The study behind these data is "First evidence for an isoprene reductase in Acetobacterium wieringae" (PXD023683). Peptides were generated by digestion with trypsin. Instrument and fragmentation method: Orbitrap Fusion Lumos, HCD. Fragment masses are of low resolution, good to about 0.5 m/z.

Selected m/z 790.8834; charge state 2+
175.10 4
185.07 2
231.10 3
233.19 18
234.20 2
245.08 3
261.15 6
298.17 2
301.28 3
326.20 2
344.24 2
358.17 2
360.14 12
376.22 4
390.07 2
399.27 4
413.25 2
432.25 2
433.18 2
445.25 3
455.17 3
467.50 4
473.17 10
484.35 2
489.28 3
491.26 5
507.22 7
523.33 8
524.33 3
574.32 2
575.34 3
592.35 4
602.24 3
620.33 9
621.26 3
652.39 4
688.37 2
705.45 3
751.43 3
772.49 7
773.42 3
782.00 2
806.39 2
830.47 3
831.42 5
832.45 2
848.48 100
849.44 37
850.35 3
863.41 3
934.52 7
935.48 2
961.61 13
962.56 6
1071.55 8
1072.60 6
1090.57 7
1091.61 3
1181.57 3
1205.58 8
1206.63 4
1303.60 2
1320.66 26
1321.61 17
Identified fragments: y1+ +R at 175.10, y4+ +SFN at 523.33, y5+ +E at 652.39, y6+ +V at 751.43, y7+ +P at 848.48, y8+ +I at 961.61, y9+ +E at 1090.57, y10+ +D at 1205.58, y11+ +D at 1320.66, b2+ +FI at 261.15, b3+ +D at 376.22, b4+ +D at 491.26, b5+ +E at 620.33, y7-NH3+ at 831.42, y11-NH3+ at 1303.60, b3-H2O+ at 358.17, b4-H2O+ at 473.17, b5-H2O+ at 602.24, a2+ at 233.19, a5+ at 592.35, prec-H2O++ at 782.00, y4+ M+1 at 524.33, b5+ M+1 at 621.26, y7-NH3+ M+1 at 832.45, y7+ M+1 at 849.44, y8+ M+1 at 962.56, y9+ M+1 at 1091.61, y10+ M+1 at 1206.63, y11+ M+1 at 1321.61
Sequence: FIDDEIPVESFNR
Estimated confidence: firm
Modifications: none | Formula: C71H105N17O24 | Calculated monoisotopic mass: 1579.7518 Da | Explained intensity: 73% | Backbone bonds with an ion: 9 of 12 | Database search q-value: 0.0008 | Precursor neutral mass: 1579.752 Da